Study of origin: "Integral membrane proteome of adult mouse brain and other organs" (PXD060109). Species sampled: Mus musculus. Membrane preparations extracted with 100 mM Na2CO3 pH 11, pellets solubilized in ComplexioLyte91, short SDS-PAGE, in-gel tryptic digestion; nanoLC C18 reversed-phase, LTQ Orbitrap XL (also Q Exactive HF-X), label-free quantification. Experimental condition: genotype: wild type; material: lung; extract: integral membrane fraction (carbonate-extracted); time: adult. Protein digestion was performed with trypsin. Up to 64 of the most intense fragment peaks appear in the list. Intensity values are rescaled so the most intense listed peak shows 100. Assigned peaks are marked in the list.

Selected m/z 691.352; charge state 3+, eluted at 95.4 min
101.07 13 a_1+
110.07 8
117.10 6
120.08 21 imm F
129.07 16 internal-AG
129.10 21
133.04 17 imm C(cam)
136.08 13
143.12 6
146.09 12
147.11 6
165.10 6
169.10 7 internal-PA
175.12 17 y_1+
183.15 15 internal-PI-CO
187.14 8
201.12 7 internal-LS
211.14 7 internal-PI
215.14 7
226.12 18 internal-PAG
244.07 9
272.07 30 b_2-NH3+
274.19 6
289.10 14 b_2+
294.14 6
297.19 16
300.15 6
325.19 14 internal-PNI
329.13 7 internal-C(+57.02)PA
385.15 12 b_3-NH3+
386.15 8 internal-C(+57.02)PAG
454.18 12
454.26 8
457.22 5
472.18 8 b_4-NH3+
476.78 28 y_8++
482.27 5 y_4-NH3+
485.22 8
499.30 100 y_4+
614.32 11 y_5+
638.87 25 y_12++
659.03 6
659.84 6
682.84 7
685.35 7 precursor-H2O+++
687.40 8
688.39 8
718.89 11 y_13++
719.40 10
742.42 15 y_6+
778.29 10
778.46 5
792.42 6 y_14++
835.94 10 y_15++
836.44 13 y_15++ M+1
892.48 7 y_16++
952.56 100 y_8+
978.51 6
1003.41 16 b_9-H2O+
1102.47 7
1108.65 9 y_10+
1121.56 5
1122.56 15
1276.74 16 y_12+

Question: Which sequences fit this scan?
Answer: QC(+57.02)LSFC(+57.02)PAGVPIKDPNIR
P(correct): 99%

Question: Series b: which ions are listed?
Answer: b2.